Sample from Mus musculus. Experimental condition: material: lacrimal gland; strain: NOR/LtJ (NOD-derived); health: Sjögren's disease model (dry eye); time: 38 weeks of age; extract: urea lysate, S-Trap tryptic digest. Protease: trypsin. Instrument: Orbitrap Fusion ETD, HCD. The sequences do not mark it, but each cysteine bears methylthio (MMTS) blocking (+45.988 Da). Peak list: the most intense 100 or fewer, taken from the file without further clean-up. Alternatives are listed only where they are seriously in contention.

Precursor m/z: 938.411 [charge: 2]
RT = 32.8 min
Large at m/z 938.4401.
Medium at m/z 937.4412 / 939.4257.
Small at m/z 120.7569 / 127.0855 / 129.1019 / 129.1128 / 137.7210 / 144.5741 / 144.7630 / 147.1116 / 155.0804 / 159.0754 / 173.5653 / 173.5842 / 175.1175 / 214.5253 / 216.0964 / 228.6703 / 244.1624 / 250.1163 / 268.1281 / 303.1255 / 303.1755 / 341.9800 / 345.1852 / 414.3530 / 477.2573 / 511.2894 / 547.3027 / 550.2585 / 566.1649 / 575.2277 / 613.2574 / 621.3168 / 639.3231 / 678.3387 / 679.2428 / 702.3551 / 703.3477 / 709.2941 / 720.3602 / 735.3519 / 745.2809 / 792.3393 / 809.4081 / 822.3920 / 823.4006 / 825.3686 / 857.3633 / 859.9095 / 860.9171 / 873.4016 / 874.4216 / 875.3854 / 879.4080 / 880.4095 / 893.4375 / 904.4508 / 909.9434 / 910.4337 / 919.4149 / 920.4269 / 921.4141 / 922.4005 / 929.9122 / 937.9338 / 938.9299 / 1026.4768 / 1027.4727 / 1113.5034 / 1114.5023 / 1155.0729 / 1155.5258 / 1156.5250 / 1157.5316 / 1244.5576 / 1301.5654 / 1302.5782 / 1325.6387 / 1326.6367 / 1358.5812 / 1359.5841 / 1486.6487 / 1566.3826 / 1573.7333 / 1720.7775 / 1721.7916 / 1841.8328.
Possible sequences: {"SAGSSQGGMSFGSGGGSGSSVK": "firm, 99%"}
Modifications: none | Calculated mass: 1874.8065 Da | Intensity explained: 13% | Backbone bonds with an ion: 16 of 21 | Protein match: Keratin, type II cytoskeletal 5 (Krt5, Q922U2) | Termini: one end was not made by the enzyme | Stretches of unproven order: S1-A2, G16-S17, G18-V21
Fragment assignments: 129.1019 y1-H2O; 147.1116 y1; 159.0754 b2; 216.0964 b3; 303.1255 b4; 477.2573 y5; 575.2277 b7; 621.3168 y7; 678.3387 y8; 735.3519 y9; 745.2809 b9-H2O; 822.3920 y10; 879.4080 y11; 880.4095 y11 iso1; 1026.4768 y12; 1027.4727 y12 iso1; 1113.5034 y13; 1114.5023 y13 iso1; 1244.5576 y14; 1301.5654 y15; 1302.5782 y15 iso1; 1358.5812 y16; 1359.5841 y16 iso1; 1486.6487 y17